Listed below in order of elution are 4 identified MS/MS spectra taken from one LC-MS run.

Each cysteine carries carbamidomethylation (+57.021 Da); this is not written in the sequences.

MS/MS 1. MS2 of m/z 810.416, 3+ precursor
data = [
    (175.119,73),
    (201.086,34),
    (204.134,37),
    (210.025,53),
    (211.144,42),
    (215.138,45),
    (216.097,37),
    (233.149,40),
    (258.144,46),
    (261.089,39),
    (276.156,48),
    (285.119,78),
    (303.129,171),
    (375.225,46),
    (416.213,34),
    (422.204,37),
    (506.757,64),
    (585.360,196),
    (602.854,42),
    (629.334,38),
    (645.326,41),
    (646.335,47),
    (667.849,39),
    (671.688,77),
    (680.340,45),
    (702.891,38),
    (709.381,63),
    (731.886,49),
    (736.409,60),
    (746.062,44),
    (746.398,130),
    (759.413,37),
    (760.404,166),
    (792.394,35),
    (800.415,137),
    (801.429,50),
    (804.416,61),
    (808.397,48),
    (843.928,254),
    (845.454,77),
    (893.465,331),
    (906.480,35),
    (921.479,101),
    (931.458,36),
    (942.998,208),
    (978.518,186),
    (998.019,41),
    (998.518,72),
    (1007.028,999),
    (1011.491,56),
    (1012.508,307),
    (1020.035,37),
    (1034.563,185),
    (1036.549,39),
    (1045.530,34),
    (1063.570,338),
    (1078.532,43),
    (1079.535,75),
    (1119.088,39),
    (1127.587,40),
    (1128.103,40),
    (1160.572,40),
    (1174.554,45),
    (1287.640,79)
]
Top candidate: SSQIGAVVSHQSSVIPDREYLR isolated at M+1
How sure: 90%
Elemental formula: C104H170N32O35; Bond coverage: 10 of 21; From protein: Pyridoxine-5'-phosphate oxidase (PNPO, Q9NVS9); Taxon: Homo sapiens
Labelled peaks: y(1) = 175.119 | internal IP = 211.144 | internal SQ = 216.097 | b(3)-H2O = 285.119 | b(3) = 303.129 | b(4) = 416.213 | y(19)³⁺ = 709.381 | y(12)²⁺ = 731.886 | y(5) = 736.409 | y(13)²⁺ = 800.415 | prec-NH3³⁺ = 804.416 | y(14)²⁺ = 843.928 | y(15)²⁺ = 893.465 | y(7)-NH3 = 931.458 | y(16)²⁺ = 942.998 | y(17)²⁺ = 978.518 | y(18)-H2O²⁺ = 998.019 | y(18)-NH3²⁺ = 998.518 | y(18)²⁺ = 1007.028 | y(19)²⁺ = 1063.570 | y(20)-NH3²⁺ = 1119.088

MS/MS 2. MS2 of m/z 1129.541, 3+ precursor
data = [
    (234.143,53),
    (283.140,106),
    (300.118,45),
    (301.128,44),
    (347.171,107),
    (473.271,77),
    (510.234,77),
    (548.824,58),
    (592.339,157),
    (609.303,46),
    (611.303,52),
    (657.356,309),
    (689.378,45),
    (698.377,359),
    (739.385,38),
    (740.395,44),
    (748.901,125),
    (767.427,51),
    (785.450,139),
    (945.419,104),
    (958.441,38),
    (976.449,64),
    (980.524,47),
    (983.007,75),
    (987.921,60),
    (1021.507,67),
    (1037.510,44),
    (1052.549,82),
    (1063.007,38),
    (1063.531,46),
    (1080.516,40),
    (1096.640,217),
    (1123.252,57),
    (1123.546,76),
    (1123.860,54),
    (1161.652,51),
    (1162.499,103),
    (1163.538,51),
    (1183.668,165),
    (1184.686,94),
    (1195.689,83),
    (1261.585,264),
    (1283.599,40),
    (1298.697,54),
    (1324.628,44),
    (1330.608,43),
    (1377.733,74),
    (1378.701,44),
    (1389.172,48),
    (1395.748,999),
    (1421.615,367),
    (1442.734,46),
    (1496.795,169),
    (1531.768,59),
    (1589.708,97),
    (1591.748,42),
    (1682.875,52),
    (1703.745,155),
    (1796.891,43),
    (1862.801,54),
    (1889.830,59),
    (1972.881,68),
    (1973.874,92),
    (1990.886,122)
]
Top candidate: AFQYVETHGEVCPANWTPDSPTIKPSPAASK isolated at M+1
How sure: 90%
Elemental formula: C151H225N39O48S; Bond coverage: 17 of 30; From protein: Thioredoxin-dependent peroxide reductase, mitochondrial (PRDX3, P30048); Taxon: Homo sapiens
Labelled peaks: y(2) = 234.143 | internal PAN = 283.140 | internal PDS = 300.118 | internal NW = 301.128 | b(3) = 347.171 | y(5) = 473.271 | b(4) = 510.234 | y(11)²⁺ = 548.824 | y(12)²⁺ = 592.339 | b(5) = 609.303 | internal PDSPTI = 611.303 | y(7) = 657.356 | y(14)-H2O²⁺ = 689.378 | y(14)²⁺ = 698.377 | y(15)-NH3²⁺ = 740.395 | y(15)²⁺ = 748.901 | y(8) = 785.450 | b(16)²⁺ = 945.419 | b(8)-H2O = 958.441 | b(8) = 976.449 | y(19)²⁺ = 983.007 | y(11) = 1096.640 | y(12) = 1183.668 | b(11) = 1261.585 | y(13) = 1298.697 | y(14)-H2O = 1377.733 | y(26)²⁺ = 1389.172 | y(14) = 1395.748 | b(12) = 1421.615 | y(15) = 1496.795 | b(14) = 1589.708 | y(16) = 1682.875 | b(15) = 1703.745 | b(16) = 1889.830 | b(17)-H2O = 1972.881 | b(17)-H2O 13C = 1973.874 | b(17) = 1990.886

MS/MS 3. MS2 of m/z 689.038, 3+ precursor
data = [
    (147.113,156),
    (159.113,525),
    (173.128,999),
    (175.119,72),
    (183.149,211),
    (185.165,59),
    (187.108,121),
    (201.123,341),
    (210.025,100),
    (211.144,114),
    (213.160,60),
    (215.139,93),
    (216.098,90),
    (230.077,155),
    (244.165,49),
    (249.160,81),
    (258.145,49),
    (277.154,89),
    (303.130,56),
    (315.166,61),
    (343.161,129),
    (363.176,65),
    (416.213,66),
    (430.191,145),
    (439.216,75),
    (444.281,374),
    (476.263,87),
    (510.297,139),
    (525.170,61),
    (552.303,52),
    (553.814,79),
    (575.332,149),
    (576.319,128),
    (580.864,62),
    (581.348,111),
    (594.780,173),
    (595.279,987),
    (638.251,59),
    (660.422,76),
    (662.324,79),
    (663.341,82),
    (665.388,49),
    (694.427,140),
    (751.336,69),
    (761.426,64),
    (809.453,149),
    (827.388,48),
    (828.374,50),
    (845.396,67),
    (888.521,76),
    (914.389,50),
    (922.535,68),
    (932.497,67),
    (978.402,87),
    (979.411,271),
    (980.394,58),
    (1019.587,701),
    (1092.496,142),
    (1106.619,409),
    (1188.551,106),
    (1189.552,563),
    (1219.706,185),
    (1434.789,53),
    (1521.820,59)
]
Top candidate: TVNDLSSQLSPLDLHPSLK isolated at M+1
How sure: 90%
Elemental formula: C90H150N24O31; Bond coverage: 14 of 18; From protein: Utrophin (UTRN, P46939); Taxon: Homo sapiens
Labelled peaks: y(1) = 147.113 | a(2) = 173.128 | internal PL-CO = 183.149 | b(2) = 201.123 | internal PL = 211.144 | internal SQ = 216.098 | internal ND = 230.077 | internal SSQ = 303.130 | b(3) = 315.166 | internal NDL = 343.161 | internal LSSQ = 416.213 | b(4) = 430.191 | y(4) = 444.281 | y(9)²⁺ = 510.297 | y(10)²⁺ = 553.814 | y(5) = 581.348 | y(12)-H2O²⁺ = 665.388 | y(6) = 694.427 | y(14)²⁺ = 761.426 | y(7) = 809.453 | b(8)-H2O = 827.388 | b(8)-NH3 = 828.374 | b(8) = 845.396 | y(8) = 922.535 | y(17)²⁺ = 932.497 | y(9) = 1019.587 | y(10) = 1106.619 | y(11) = 1219.706 | y(13) = 1434.789 | y(14) = 1521.820

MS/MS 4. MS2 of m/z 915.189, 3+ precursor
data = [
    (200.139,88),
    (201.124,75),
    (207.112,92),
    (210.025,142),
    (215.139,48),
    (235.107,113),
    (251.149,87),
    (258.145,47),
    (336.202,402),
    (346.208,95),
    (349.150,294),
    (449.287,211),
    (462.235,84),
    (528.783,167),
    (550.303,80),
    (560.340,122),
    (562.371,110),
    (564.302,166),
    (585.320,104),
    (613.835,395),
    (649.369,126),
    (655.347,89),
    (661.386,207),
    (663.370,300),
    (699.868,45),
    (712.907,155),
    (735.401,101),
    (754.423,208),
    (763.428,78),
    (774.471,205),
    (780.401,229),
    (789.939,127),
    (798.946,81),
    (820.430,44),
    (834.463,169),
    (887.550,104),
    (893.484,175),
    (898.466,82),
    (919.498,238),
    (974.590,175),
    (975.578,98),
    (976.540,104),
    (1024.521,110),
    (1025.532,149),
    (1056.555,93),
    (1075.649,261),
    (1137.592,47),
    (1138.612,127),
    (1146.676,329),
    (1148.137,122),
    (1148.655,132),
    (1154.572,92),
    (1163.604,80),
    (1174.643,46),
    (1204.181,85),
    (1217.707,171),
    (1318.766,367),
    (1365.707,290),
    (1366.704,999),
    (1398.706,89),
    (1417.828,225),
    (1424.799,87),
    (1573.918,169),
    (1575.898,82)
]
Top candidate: VVHLLNDQHLGVVTAATSLITTLAQK isolated at M+1
How sure: 90%
Elemental formula: C122H208N34O37; Bond coverage: 18 of 25; From protein: AP-2 complex subunit alpha-2 (AP2A2, O94973); Taxon: Homo sapiens
Labelled peaks: internal VT = 201.124 | internal IT = 215.139 | internal HL = 251.149 | y(2)-NH3 = 258.145 | b(3) = 336.202 | y(3) = 346.208 | b(4) = 449.287 | b(9)²⁺ = 528.783 | y(5) = 560.340 | b(5) = 562.371 | b(10)²⁺ = 585.320 | b(11)²⁺ = 613.835 | y(6) = 661.386 | b(12)²⁺ = 663.370 | b(13)²⁺ = 712.907 | b(14)-H2O²⁺ = 754.423 | b(14)²⁺ = 763.428 | y(7) = 774.471 | b(15)-H2O²⁺ = 789.939 | b(15)²⁺ = 798.946 | b(16)²⁺ = 834.463 | y(8) = 887.550 | b(8) = 919.498 | y(9) = 974.590 | b(19)-NH3²⁺ = 976.540 | b(9) = 1056.555 | y(11) = 1146.676 | y(23)²⁺ = 1204.181 | y(12) = 1217.707 | y(13) = 1318.766 | y(14) = 1417.828 | b(13) = 1424.799 | y(16) = 1573.918

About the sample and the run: The sample was sourced from Homo sapiens. Conditions of this sample: material: lung tissue; clinical group: lung adenocarcinoma tumor; method: nanoLC-MS/MS, Q Exactive Plus, data-dependent, label-free. Digestion was done with trypsin. Dissociation method: HCD.